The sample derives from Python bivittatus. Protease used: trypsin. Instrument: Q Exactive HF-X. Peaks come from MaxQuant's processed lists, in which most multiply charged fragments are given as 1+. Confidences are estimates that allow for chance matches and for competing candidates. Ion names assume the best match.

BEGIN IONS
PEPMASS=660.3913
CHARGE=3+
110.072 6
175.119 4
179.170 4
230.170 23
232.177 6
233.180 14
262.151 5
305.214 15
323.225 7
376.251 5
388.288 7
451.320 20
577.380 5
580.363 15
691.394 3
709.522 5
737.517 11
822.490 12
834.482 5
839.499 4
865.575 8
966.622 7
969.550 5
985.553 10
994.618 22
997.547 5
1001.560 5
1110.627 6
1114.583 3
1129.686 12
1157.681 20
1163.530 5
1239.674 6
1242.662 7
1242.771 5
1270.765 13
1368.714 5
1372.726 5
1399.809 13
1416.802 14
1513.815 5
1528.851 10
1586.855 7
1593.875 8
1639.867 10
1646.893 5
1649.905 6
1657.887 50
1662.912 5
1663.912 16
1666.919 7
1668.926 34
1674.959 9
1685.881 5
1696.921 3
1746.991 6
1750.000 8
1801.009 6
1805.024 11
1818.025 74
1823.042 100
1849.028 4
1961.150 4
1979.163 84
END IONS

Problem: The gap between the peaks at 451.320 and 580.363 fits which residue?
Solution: Measured gap 129.043 versus residue mass 129.043: a match to glutamate (E).

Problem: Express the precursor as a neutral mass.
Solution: Computed: 1978.152 Da. Method: (m/z − 1.00728) × 3.

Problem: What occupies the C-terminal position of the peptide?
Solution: K (lysine).

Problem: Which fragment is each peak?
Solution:
451.320	y1
580.363	y2
822.490	y4
985.553	y5
1242.662	y7
737.517	b1
865.575	b2
994.618	b3
1157.681	b4
1270.765	b5
1399.809	b6
1528.851	b7
691.394	y3-H2O
709.522	a1
966.622	a3
1129.686	a4
1242.771	a5
1979.163	parent
305.214	cleaved tag

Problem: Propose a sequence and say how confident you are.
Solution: [TMTpro]-K[TMTpro]QEYLEEK[TMTpro]
Confidence: 0.99
Alternatives: none close

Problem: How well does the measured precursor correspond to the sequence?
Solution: m/z calculated: 660.3925. Resulting error: -1.8 ppm.

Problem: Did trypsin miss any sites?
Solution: 1 (after K1).

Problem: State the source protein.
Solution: Charged multivesicular body protein 4a (CHMP4A, A0A9F2RE05), residues 36 to 43.